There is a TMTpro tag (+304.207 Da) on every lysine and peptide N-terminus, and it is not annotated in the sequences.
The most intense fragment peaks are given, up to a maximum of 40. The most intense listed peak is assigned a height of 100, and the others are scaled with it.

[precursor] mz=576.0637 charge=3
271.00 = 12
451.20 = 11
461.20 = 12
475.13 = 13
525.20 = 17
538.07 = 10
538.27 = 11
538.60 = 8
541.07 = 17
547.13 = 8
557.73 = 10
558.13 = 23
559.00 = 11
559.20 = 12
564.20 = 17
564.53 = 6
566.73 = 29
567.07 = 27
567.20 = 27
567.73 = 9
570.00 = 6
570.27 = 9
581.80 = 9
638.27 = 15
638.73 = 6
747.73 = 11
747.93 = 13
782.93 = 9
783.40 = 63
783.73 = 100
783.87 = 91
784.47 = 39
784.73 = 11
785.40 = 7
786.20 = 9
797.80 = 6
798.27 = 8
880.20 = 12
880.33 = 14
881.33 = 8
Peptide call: AIKQIIK
Estimated probability: 90%
Close rivals: none close
Mods: only the fixed ones
Formula: C62[13C]21H147N13[15N]6O18
Monoisotopic mass: 1725.1698 Da
Backbone bonds with an ion: 2 of 6
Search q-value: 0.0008
Neutral mass: 1725.169 Da
Stretches of unproven order: A1-I5
Fragment matches: y2 at 564.20, b5(2+) at 581.80, b6(2+) at 638.73, y1 or y6(3+) at 451.20, a2 or b3(2+) at 461.20, precursor-H2O(3+) at 570.27

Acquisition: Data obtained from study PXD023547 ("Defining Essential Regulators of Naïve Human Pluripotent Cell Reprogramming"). The sample material stems from Homo sapiens. The sample: material: pluripotent stem cell chromatin; extract: anti-PCGF3+5 chromatin immunoprecipitation (RIME). The digest was prepared with trypsin. Spectra were recorded on Orbitrap Fusion Lumos using CID fragmentation. MS2 resolution: low (0.5 m/z tolerance).